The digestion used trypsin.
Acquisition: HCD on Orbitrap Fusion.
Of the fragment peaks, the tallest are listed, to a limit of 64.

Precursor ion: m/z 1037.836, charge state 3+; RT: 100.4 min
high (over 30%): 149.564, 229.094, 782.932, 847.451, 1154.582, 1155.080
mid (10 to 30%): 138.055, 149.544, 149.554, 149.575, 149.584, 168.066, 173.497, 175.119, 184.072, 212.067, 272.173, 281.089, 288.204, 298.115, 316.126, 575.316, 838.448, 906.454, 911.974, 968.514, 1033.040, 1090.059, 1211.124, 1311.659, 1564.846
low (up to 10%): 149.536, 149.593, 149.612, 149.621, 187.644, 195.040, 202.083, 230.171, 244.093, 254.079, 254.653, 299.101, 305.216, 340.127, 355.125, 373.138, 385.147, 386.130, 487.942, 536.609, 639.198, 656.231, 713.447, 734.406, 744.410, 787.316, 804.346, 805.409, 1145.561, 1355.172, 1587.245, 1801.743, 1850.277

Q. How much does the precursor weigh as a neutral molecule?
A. Multiplying (m/z − 1.00728) by 3 gives a neutral mass of 3110.486 Da.

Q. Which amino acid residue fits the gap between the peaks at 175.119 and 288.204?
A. The separation is 113.085, consistent with leucine or isoleucine (L/I) at residue mass 113.084.

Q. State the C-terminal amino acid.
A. Arginine (R).

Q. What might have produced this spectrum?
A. NNSSSSNIENELEEPK[TMTpro]ETTEGTELR - almost certain

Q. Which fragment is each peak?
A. 175.12: y1; 184.07: NS-H2O internal; 202.08: NS internal; 212.07: b2-NH3; 229.09: b2; 244.09: EN internal; 288.20: y2; 298.12: b3-H2O; 299.10: b3-NH3; 305.22: tag ion; 316.13: b3; 355.13: ENE-H2O internal; 373.14: ENE internal; 385.15: b4-H2O; 386.13: b4-NH3; 575.32: y5; 734.41: y10²⁺; 782.93: y11²⁺; 787.32: b8-NH3; 804.35: b8; 805.41: y7; 838.45: y12-H2O²⁺; 847.45: y12²⁺; 906.45: y8; 911.97: y13²⁺; 968.51: y14²⁺; 1033.04: y15²⁺; 1090.06: y16²⁺; 1154.58: y17²⁺; 1155.08: y17²⁺ 13C; 1211.12: y18²⁺; 1311.66: y20²⁺; 1355.17: y21²⁺; 1564.85: y11

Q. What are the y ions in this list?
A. y1, y2, y5, y7, y8, y10, y11, y12, y13, y14, y15, y16, y17, y18, y20 and y21.

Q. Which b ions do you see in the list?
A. b2, b3 and b8.

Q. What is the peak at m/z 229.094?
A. You are looking at b2 at m/z 229.094, which corresponds to the first 2 residues (NN), charge 1+.